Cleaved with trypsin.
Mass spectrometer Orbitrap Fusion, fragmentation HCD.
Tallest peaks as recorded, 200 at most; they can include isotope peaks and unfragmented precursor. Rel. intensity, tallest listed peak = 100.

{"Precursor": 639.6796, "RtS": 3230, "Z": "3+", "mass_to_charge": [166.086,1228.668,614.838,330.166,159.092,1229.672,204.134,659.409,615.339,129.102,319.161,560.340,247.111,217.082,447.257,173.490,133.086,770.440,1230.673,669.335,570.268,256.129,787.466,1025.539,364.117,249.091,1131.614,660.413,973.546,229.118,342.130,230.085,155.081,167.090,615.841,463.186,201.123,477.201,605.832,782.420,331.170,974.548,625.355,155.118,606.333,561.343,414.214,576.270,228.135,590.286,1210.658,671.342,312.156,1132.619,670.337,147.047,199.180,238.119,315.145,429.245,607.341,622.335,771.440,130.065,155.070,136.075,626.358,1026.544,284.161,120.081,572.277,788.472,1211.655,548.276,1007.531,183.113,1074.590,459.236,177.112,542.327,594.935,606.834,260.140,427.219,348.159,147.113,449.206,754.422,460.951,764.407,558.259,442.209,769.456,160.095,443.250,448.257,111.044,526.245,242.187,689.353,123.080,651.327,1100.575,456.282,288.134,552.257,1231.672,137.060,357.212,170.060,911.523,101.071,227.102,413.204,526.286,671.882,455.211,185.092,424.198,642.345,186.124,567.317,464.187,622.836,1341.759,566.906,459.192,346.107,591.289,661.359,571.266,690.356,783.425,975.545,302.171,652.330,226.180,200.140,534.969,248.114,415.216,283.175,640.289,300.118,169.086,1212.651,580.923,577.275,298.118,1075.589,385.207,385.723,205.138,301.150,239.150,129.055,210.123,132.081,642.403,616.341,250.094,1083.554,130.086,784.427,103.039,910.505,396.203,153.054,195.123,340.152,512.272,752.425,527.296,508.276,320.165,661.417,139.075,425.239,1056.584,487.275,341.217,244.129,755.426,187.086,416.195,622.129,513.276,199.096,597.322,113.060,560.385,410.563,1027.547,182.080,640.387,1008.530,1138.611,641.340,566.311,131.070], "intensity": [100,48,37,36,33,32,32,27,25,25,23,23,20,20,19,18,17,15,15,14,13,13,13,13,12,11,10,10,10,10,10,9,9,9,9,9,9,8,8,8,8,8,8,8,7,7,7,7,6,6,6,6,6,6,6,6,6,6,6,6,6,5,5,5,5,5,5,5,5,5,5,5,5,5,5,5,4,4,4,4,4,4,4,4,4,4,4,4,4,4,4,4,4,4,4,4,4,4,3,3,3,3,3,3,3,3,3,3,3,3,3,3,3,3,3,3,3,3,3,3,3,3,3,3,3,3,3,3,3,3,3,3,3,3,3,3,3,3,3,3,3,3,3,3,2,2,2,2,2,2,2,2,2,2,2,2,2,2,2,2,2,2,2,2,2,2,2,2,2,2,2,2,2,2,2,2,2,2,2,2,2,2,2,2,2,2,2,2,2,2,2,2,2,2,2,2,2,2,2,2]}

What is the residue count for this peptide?
It contains 17 residues.

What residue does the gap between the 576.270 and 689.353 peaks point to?
The gap is 113.083, which matches leucine or isoleucine (L/I), residue mass 113.084.

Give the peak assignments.
101.071 imm Q; 129.102 y1-H2O+; 130.086 y1-NH3+; 147.113 y1+; 159.092 imm W; 160.095 imm W M+1; 183.113 b2-CH4SO+; 186.124 y2-H2O+; 204.134 y2+; 205.138 y2+ M+1; 238.119 internal PGT-H2O; 247.111 b2+; 248.114 b2+ M+1; 256.129 internal PGT; 284.161 b3-CH4SO+; 301.150 y3-H2O+; 312.156 internal TDL-H2O; 319.161 y3+; 320.165 y3+ M+1; 330.166 internal TDL; 331.170 internal TDL M+1; 341.217 internal QVL; 346.107 internal M(+15.99)TD-H2O; 348.159 b3+; 357.212 internal LKD; 364.117 internal M(+15.99)TD; 385.723 y7-NH3++; 414.214 internal WQV; 415.216 internal WQV M+1; 416.195 internal TWQ; 429.245 y4-H2O+; 442.209 internal PGTW; 443.250 internal TDLL; 447.257 y4+; 448.257 y4+ M+1; 456.282 internal VLKD; 463.186 b4+; 464.187 b4+ M+1; 477.201 internal M(+15.99)TDL; 487.275 y8++; 512.272 b5-CH4SO+; 527.296 internal WQVL; 542.327 y5-H2O+; 548.276 a5+; 558.259 b5-H2O+; 560.340 y5+; 561.343 y5+ M+1; 566.311 y10++; 570.268 internal PGTWQ; 571.266 internal PGTWQ M+1; 576.270 b5+; 577.275 b5+ M+1; 605.832 y11-H2O++; 606.333 y11-H2O++ M+1; 606.834 y11-H2O++ M+2; 607.341 y11-H2O++ M+3; 614.838 y11++; 615.339 y11++ M+1; 615.841 y11++ M+2; 616.341 y11++ M+3; 625.355 b6-CH4SO+; 626.358 b6-CH4SO+ M+1; 659.409 y6+; 660.413 y6+ M+1; 661.359 a6+; 661.417 y6+ M+2; 669.335 internal PGTWQV; 670.337 internal PGTWQV M+1; 671.342 b6-H2O+; 689.353 b6+; 690.356 b6+ M+1; 769.456 y7-H2O+; 770.440 y7-NH3+; 771.440 y7-NH3+ M+1; 787.466 y7+; 788.472 y7+ M+1; 973.546 y8+; 974.548 y8+ M+1; 975.545 y8+ M+2; 1056.584 y9-H2O+; 1074.590 y9+; 1075.589 y9+ M+1; 1131.614 y10+; 1132.619 y10+ M+1; 1210.658 y11-H2O+; 1211.655 y11-H2O+ M+1; 1212.651 y11-H2O+ M+2; 1228.668 y11+; 1229.672 y11+ M+1; 1230.673 y11+ M+2; 1231.672 y11+ M+3; 1341.759 y12+

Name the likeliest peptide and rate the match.
VM(+15.99)TDLLPGTWQVLKDGK, confident